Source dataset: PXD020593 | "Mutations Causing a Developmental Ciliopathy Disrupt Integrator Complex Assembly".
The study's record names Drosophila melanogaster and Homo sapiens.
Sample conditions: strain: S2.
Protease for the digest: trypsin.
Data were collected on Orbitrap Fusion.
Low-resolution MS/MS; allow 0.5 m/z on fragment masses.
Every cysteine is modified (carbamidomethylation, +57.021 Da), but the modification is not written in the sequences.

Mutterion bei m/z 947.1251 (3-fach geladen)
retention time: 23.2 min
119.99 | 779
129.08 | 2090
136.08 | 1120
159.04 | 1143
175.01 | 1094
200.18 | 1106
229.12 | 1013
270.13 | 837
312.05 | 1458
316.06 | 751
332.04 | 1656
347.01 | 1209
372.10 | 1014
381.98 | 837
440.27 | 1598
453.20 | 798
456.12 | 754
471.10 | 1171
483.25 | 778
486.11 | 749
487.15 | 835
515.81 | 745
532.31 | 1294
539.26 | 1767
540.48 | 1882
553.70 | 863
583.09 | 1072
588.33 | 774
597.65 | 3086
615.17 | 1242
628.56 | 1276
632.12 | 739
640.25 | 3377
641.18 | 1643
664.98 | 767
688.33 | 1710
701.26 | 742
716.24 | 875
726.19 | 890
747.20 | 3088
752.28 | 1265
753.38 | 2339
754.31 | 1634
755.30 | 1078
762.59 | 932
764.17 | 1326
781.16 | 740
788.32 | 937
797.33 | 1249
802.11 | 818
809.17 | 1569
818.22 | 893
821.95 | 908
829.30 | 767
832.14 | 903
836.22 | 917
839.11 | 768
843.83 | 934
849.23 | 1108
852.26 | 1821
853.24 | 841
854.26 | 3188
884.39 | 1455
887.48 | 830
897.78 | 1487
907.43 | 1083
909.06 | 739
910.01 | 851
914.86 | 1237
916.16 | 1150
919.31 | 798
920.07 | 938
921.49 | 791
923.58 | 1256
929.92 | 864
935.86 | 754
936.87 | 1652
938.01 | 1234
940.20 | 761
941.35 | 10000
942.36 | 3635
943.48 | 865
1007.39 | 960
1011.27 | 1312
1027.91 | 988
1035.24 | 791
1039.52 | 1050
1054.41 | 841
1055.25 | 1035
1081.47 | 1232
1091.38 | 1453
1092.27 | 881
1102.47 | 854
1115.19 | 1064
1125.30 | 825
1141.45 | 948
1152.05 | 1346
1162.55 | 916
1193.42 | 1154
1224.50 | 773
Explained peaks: 175.01 [y1]; 312.05 [y2]; 440.27 [y3]; 539.26 [y4]; 640.25 [y5]; 753.38 [y6]; 854.26 [y7]; 1054.41 [y9]; 1141.45 [y10]; 701.26 [y19 3+]; 852.26 [b7]; 1193.42 [b10]; 597.65 [b10 2+]; 641.18 [y5 M+1]; 853.24 [b7 M+1]
ID: ELNHMNLNNLSEDSSSISTITVQHR [very high]
Molecular formula: C116H191N37O44S
Calculated mass: 2838.3566 Da
Intensity explained: 20%
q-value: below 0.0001
Protein match: Sponge, isoform E (spg, Q9VAS8)
Species: Drosophila melanogaster
Order taken from the database: E1-N6, N8-L10, S11-S15, I17-S18